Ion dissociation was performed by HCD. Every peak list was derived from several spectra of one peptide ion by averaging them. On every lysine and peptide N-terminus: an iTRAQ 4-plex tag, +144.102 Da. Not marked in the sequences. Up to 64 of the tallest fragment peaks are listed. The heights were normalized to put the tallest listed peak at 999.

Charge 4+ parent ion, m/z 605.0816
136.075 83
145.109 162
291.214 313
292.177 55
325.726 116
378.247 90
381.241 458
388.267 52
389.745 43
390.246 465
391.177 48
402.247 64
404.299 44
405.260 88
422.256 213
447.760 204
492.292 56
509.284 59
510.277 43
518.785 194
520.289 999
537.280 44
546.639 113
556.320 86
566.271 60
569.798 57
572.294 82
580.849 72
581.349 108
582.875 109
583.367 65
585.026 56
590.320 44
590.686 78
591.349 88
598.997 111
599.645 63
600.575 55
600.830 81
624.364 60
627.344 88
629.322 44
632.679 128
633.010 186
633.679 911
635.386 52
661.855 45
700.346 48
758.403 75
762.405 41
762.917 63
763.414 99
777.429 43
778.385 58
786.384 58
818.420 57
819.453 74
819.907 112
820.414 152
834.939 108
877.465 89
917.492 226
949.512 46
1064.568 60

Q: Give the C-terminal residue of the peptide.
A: Lysine, K.

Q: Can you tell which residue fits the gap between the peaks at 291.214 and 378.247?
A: The interval measures 87.033 and matches serine (S), residue mass 87.032.

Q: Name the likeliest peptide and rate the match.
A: FIDPYINKEDDEKSK (very high, 99%)

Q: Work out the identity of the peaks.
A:
- 136.075: imm. Y
- 145.109: intact tag
- 291.214: y1
- 292.177: b1
- 325.726: y3^2+
- 378.247: y2
- 381.241: y4-18^2+
- 390.246: y4^2+
- 402.247: internal KE
- 405.260: b2
- 447.760: y5^2+
- 492.292: a3
- 520.289: b3
- 546.639: y10^3+
- 569.798: y7^2+
- 600.575: precursor-18^4+
- 600.830: precursor-17^4+
- 762.405: b10^2+
- 762.917: y9^2+
- 763.414: y9^2+ isotope
- 819.453: y10^2+
- 819.907: b11^2+
- 820.414: b11^2+ isotope
- 949.512: y12^2+

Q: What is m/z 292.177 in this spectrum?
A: At m/z 292.177 the ion is b1, which denotes the first residue (F), charge 1+.